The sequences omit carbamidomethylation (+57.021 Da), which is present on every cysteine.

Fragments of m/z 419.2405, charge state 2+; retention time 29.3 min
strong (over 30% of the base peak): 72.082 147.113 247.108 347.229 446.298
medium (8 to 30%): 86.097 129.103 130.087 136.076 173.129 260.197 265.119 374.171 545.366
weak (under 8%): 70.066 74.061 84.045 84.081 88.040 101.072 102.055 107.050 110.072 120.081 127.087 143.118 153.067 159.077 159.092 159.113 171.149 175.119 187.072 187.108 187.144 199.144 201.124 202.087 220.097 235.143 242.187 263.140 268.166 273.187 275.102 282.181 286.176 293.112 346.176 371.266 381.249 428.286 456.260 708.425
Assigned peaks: {"immonium V": 72.082, "immonium E-18": 84.045, "immonium K-17": 84.081, "immonium L/I": 86.097, "a1": 102.055, "y1-18": 129.103, "y1-17": 130.087, "immonium Y": 136.076, "y1": 147.113, "int(VS-28)": 159.113, "int(VV-28)": 171.149, "int(SI-28)": 173.129, "int(VS)": 187.108, "int(VV)": 199.144, "int(SI)": 201.124, "int(YV-28)": 235.143, "y2-18": 242.187, "y2": 260.197, "int(YV)": 263.140, "a2": 265.119, "int(VVS-18)": 268.166, "y5(2+)": 273.187, "b2-18": 275.102, "int(VVS)": 286.176, "b2": 293.112, "y3": 347.229, "b3-18": 374.171, "y4-18": 428.286, "y4": 446.298, "y5": 545.366, "y6": 708.425}
Candidate sequences:
  EYVVSIK (near certain)
Chemical formula: C39H64N8O12 | Calculated mass: 836.4644 Da | Bonds covered: 6 of 6 | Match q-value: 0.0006 | Neutral mass: 836.466 Da

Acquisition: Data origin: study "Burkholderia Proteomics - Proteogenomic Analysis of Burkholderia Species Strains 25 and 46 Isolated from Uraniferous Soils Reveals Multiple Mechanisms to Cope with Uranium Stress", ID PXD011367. Sample organism: Burkholderia sp. H5.7(2011). Recorded for this sample: strain: SRS-46; genome: SAMN08567954; material: cells; treatment: untreated (no uranium); dose: 0 µM uranium; time: 1 day; medium: 4 M medium with 0.04% yeast extract. enzyme=trypsin. Instrument = Q Exactive.